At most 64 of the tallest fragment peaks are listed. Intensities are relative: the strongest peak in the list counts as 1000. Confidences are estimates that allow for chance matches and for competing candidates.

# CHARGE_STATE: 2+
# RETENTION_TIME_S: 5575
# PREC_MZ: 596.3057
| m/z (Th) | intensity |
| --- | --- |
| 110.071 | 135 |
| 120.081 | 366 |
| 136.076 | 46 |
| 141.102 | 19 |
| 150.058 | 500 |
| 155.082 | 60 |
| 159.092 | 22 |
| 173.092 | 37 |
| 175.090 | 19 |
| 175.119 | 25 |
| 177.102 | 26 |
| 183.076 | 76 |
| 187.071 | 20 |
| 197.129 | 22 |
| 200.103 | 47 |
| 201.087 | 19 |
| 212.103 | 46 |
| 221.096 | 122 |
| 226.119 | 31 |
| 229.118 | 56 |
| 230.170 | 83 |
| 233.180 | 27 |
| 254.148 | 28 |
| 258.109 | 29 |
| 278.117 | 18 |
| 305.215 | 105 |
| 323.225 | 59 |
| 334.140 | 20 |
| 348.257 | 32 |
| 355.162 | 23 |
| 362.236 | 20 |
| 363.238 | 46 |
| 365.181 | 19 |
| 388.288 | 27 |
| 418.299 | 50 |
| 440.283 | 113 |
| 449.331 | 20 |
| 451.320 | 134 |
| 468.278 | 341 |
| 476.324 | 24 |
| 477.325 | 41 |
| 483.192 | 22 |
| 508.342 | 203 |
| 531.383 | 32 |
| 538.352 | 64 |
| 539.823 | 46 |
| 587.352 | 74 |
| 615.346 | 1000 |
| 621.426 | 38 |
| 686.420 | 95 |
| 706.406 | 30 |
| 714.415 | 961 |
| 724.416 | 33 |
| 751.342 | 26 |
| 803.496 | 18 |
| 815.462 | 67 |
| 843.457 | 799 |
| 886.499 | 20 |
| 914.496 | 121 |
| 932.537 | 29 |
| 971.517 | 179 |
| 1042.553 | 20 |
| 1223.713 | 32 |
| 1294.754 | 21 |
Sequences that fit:
  (+304.21)-YFVEAGAM (confidence 99%)
Formula: C49[13C]7H83N9[15N]2O15S
Calculated monoisotopic mass: 1190.5966 Da
Matched intensity: 76%
Bonds covered: 7 of 7
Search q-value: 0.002
Protein match: T-complex protein 1 subunit alpha (Tcp1, P28480)
Location: 299-306
Fragment matches:
120.081	Imm-F
136.076	Imm-Y
150.058	y1
173.092	int(EA-CO)
183.076	int(EA-H2O)
200.103	int(AGA)
201.087	int(EA)
221.096	y2
229.118	int(VE)
258.109	int(EAG)
278.117	y3
305.215	intact tag
440.283	a1
468.278	b1
587.352	a2
615.346	b2
686.420	a3
714.415	b3
815.462	a4
843.457	b4
886.499	a5
914.496	b5
971.517	b6
1042.553	b7

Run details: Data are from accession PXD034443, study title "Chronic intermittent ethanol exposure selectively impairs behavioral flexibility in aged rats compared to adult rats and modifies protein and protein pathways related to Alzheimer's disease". Species sampled: Rattus norvegicus. The sample: material: hippocampus; time: young adult (8 weeks old at start); tmt mix: ethanol gavage and water gavage rats; fraction: 1. Digestion enzyme: trypsin. MS instrument: Q Exactive HF.